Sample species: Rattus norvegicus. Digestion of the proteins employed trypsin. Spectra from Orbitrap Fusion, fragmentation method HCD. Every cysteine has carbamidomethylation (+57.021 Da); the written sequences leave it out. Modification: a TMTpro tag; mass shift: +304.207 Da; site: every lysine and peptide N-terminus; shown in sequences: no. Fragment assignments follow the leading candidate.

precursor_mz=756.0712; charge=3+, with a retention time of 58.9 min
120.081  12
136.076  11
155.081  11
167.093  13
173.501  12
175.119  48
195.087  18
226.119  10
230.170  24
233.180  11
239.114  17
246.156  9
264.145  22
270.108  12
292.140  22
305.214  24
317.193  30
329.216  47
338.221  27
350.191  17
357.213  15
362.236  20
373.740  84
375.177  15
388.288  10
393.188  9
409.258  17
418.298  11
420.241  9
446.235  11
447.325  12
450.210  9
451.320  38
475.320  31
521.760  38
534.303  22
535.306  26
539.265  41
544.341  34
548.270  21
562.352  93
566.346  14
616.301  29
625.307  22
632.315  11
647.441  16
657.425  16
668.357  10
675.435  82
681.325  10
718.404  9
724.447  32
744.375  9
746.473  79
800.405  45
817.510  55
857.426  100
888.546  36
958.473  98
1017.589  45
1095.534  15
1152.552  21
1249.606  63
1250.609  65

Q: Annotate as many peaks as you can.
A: 175.119: y1 +R | 246.156: y2 +A | 317.193: y3 +A | 446.235: y4 +E | 632.315: y5 +W | 800.405: y7 +PA | 857.426: y8 +G | 958.473: y9 +T | 1095.534: y10 +H | 548.270: y10++ | 1152.552: y11 +G | 1249.606: y12 +P | 625.307: y12++ | 362.236: b1 +G | 475.320: b2 +I | 562.352: b3 +S | 675.435: b4 +I | 746.473: b5 +A | 817.510: b6 +A | 888.546: b7 +A | 1017.589: b8 +E | 539.265: y10-H2O++ | 616.301: y12-H2O++ | 544.341: b3-H2O | 657.425: b4-H2O | 447.325: a2 | 647.441: a4 | 155.081: internal-PG | 167.093: internal-GH-CO | 195.087: internal-GH | 226.119: internal-GPA | 239.114: internal-HT | 292.140: internal-PGH | 393.188: internal-PGHT | 450.210: internal-PGHTG | 305.214: intact tag | 1250.609: y12 iso1

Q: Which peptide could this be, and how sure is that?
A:
* GISIAAAEPGHTGPAWEAAR (very strong, 99%)

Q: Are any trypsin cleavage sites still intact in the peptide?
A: Missed sites: 0.

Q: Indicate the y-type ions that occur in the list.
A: y1, y2, y3, y4, y5, y7, y8, y9, y10, y11 and y12.